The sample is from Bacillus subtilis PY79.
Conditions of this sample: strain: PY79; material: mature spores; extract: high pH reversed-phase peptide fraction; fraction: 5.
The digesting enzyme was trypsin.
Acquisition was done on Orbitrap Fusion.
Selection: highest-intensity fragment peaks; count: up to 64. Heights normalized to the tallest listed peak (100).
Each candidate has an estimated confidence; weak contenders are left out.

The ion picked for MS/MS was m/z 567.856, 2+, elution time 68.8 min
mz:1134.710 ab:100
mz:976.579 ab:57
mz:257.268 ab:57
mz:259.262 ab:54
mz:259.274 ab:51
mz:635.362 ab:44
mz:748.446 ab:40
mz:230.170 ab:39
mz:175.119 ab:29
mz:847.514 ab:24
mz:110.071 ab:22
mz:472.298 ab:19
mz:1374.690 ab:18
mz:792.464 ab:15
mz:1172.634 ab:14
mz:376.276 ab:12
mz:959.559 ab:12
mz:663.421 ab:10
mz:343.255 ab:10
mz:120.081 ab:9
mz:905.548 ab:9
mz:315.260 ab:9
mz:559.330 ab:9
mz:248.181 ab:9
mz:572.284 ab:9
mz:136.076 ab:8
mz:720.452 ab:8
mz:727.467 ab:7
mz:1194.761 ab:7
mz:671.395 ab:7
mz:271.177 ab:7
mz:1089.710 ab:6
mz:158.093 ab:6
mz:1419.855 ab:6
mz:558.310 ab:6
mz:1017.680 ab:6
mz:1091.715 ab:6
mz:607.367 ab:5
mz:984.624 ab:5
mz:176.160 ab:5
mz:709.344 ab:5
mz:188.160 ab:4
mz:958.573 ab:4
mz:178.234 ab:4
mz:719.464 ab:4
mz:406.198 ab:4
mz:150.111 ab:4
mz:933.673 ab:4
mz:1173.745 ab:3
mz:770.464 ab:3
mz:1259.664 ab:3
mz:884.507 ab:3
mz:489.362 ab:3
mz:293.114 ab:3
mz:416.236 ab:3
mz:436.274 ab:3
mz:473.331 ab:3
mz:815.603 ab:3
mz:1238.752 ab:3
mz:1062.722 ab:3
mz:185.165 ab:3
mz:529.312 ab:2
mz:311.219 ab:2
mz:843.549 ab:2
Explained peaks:
1134.710	precursor
635.362	b3
748.446	b4
230.170	intact tag
175.119	y1
847.514	b5
472.298	b2
792.464	y6
663.421	y5
343.255	b1
315.260	a1
136.076	imm Y
720.452	a4
271.177	y2-NH3
158.093	y1-NH3
607.367	a3
406.198	internal-EYI
Peptide call: [TMT6plex]-IEYIVLR, probability 99%
Modified residues: a TMT 6/10/11-plex tag on the N-terminus
Formula: C51[13C]4H92N11[15N]O13
Calculated monoisotopic mass: 1133.7011 Da
Backbone bonds with an ion: 6 of 6
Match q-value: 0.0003
Source protein: Uncharacterized protein YqgE (yqgE, P54487)
Location: 345-351
Organism: Bacillus subtilis
Measured neutral mass: 1133.697 Da
Residues whose order the peaks leave open: none